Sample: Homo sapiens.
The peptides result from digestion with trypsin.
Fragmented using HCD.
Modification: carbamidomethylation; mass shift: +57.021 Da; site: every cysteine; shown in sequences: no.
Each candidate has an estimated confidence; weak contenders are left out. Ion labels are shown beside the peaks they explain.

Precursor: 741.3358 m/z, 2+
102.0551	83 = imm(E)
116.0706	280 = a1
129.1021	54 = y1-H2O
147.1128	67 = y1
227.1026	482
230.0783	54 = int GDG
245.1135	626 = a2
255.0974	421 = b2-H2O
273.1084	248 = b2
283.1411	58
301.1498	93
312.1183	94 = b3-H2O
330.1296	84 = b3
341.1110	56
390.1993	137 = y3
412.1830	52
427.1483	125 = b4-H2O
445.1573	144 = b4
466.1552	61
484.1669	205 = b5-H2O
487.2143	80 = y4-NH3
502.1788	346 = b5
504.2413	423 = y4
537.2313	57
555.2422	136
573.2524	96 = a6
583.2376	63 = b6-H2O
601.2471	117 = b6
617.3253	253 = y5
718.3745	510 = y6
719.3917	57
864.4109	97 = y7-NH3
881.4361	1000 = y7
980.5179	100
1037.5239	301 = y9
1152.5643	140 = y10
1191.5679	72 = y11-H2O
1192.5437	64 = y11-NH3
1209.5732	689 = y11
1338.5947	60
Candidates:
#1 [+42.0106]-TEGDGVYTLNNEK, probability 0.90
Modifications: acetylation on the N-terminus
Calculated mass: 1480.6682 Da
Bonds covered: 10 of 12
From protein: Haptoglobin (HP, P00738)
Stretches of unproven order: T1-E2, N11-E12